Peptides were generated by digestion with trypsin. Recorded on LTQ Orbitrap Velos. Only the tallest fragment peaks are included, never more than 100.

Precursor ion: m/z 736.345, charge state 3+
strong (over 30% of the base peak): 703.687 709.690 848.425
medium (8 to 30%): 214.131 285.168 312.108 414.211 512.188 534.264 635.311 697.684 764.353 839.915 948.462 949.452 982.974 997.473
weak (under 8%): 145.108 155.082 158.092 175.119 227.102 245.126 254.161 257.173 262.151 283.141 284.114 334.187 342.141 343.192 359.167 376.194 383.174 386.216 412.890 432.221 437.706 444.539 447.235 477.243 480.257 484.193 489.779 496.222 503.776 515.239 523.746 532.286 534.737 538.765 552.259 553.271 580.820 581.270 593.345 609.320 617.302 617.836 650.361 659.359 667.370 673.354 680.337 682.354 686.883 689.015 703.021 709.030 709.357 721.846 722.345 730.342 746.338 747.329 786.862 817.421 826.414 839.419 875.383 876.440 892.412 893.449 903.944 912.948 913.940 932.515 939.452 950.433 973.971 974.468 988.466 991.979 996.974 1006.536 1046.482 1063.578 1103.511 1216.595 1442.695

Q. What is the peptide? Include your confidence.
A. [iTRAQ4plex]-S[Phospho]AEPRPELGPGQETGTNSR
Probability: 0.99
Alternatives: none

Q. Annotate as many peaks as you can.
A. {"y(16)^2+": 848.425, "parent-H3PO4^3+": 703.687, "y(6)": 635.311, "b(3)": 512.188, "b(3)-H3PO4": 414.211, "y(18)^2+": 948.462, "b(2)-H3PO4": 285.168, "y(7)": 764.353, "y(16)-NH3^2+": 839.915, "b(1)": 312.108, "y(5)": 534.264, "y(10)^2+": 523.746, "y(1)": 175.119, "PR internal": 254.161, "b(12)^2+": 722.345, "y(16)-H2O^2+": 839.419, "b(12)-H3PO4^2+": 673.354, "y(12)": 1216.595, "y(14)": 1442.695, "b(7)^2+": 496.222, "b(7)-H3PO4^2+": 447.235, "b(9)-H3PO4^2+": 532.286, "a(1)": 284.114, "y(8)": 892.412, "a(3)": 484.193, "b(9)^2+": 581.270, "y(17)-H2O^2+": 903.944, "y(11)^2+": 552.259, "y(14)^2+": 721.846, "EPRP internal": 480.257, "parent-H2O^3+": 730.342, "b(5)-H3PO4^2+": 334.187, "y(17)^2+": 912.948, "y(1)-NH3": 158.092, "EP internal": 227.102, "b(11)-H3PO4^2+": 609.320, "y(10)": 1046.482, "y(3)-NH3": 359.167, "y(11)": 1103.511, "y(2)": 262.151, "PRPELG internal": 650.361, "PGQ internal": 283.141, "b(13)^2+": 786.862, "b(5)^2+": 383.174, "y(4)": 477.243, "y(2)-NH3": 245.126, "y(7)-H2O": 746.338, "y(8)-NH3": 875.383, "b(5)-H3PO4": 667.370, "tag ion": 145.108, "y(3)": 376.194, "y(8)-H2O^2+": 437.706, "y(10)-NH3^2+": 515.239, "b(8)-H3PO4^2+": 503.776, "GP internal": 155.082, "y(18)-H2O^2+": 939.452, "PRPEL internal": 593.345, "b(8)-H3PO4": 1006.536, "b(5)-H2O": 747.329, "y(6)-H2O": 617.302}